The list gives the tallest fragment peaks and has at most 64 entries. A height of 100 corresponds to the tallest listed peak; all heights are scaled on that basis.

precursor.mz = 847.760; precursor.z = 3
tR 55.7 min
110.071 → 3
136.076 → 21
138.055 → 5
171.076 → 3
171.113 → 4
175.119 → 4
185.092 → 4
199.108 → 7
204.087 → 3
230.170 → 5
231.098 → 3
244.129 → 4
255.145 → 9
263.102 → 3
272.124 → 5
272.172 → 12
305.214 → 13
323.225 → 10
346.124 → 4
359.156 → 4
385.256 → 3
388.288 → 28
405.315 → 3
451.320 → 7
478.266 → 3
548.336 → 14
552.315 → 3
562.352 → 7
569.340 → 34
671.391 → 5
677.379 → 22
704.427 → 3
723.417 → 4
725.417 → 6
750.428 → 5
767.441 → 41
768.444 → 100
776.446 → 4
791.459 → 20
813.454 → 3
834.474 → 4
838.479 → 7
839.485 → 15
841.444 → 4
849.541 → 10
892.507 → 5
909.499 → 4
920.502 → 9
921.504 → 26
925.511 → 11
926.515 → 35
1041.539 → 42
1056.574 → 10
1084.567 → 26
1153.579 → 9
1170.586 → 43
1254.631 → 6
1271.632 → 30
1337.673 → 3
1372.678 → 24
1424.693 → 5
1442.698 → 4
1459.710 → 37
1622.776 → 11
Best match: SGVDK(tmtpro)EYSTTEDSAPTPSLPR, 99%
PTMs: a TMTpro tag on K5
Chemical formula: C102[13C]7H174N26[15N]2O41
Matched intensity: 36%
Bonds covered: 12 of 20
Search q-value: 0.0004
Observed mass: 2540.258 Da
Order taken from the database: S1-V3, Y7-S8, T9-D12, P15-T16, P17-S18
Peak identities: 136.08 imm Y; 175.12 y1; 244.13 b3; 255.15 y2-NH3; 272.12 internal-GVD; 272.17 y2; 305.21 whole tag; 346.12 internal-TED; 359.16 b4; 385.26 y3; 552.32 y5-NH3; 569.34 y5; 677.38 internal-DK(tmtpro)E; 704.43 internal-GVDK(tmtpro); 725.42 internal-K(tmtpro)EY; 767.44 y7; 776.45 internal-VDK(tmtpro)E; 791.46 b5; 838.48 y8; 892.51 a6; 920.50 b6; 925.51 y9; 1153.58 b8-NH3; 1170.59 b8

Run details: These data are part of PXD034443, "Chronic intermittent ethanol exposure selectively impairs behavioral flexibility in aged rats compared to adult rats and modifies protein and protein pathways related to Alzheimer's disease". The specimen is from Rattus norvegicus. Experimental condition: material: hippocampus; time: young adult (8 weeks old at start); tmt mix: ethanol gavage and water gavage rats; fraction: 7. The digesting enzyme was trypsin. Instrument of acquisition: Q Exactive HF.